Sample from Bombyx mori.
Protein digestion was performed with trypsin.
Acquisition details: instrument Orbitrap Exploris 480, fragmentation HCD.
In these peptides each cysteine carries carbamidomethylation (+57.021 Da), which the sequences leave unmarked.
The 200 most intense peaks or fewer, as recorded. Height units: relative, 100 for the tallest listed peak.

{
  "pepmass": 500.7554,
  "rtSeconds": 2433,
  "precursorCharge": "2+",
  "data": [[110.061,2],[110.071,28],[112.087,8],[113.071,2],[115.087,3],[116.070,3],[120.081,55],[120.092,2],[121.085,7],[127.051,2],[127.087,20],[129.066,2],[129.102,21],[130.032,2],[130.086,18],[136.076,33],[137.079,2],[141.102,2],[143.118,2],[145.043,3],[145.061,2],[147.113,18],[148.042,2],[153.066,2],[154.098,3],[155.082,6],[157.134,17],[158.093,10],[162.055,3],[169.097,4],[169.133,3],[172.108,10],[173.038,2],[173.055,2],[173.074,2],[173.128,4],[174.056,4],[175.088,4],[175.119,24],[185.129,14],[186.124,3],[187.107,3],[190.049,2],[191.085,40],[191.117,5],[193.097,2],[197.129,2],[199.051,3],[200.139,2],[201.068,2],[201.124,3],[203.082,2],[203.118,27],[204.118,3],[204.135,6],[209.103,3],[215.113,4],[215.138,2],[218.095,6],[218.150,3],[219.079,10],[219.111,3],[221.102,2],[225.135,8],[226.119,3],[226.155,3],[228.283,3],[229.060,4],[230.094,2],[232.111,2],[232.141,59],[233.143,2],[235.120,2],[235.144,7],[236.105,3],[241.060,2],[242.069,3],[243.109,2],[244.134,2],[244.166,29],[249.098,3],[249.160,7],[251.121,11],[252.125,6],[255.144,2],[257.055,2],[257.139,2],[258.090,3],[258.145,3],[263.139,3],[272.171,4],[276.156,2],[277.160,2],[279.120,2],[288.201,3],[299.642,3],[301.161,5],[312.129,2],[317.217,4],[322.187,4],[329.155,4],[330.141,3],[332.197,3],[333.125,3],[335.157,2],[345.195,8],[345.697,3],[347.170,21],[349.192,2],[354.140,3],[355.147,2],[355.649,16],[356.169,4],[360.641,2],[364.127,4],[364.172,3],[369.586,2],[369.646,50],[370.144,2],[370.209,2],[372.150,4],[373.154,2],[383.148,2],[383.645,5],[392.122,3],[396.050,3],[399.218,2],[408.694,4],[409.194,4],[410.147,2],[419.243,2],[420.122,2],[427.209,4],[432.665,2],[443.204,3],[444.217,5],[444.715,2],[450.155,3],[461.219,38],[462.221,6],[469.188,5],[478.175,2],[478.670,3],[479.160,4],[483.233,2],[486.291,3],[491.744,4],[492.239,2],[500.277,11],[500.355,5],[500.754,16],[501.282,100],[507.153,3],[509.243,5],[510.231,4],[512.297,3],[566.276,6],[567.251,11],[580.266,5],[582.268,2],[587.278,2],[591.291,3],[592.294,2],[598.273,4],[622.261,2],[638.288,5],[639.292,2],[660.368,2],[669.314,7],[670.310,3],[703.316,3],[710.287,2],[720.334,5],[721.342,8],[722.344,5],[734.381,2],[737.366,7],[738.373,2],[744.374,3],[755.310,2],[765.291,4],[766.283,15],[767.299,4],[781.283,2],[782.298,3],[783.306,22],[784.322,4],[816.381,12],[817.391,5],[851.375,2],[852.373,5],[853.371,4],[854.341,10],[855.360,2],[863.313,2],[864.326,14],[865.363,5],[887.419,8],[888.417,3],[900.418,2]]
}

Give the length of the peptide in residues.
9 residues in total.

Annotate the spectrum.
110.07 is immonium H, 120.08 is immonium F, 121.09 is immonium F iso1, 129.10 is y(1)-H2O+, 130.09 is y(1)-NH3+, 147.11 is y(1)+, 157.13 is a(2)+, 185.13 is b(2)+, 186.12 is y(2)-H2O+, 187.11 is y(2)-NH3+, 204.14 is y(2)+, 299.64 is y(5)++, 332.20 is b(3)+, 335.16 is y(6)++, 356.17 is internal-FAH, 408.69 is y(7)++, 409.19 is y(7)++ iso1, 427.21 is internal-AFAH, 443.20 is y(4)-H2O+, 444.22 is y(8)++, 444.72 is y(8)++ iso1, 461.22 is y(4)+, 462.22 is y(4)+ iso1, 491.74 is parent-H2O++, 492.24 is parent-NH3++, 500.75 is parent++, 598.27 is y(5)+, 669.31 is y(6)+, 816.38 is y(7)+, 817.39 is y(7)+ iso1, 887.42 is y(8)+, 888.42 is y(8)+ iso1

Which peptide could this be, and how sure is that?
LAFAHPCGK
Assignment confidence: 99%
Probable co-eluting peptide: FMENQMAK, charge 2, m/z 499.73; its peaks: 218.15 is y(2)+, 349.19 is y(3)+, 591.29 is y(5)+, 720.33 is y(6)+, 851.38 is y(7)+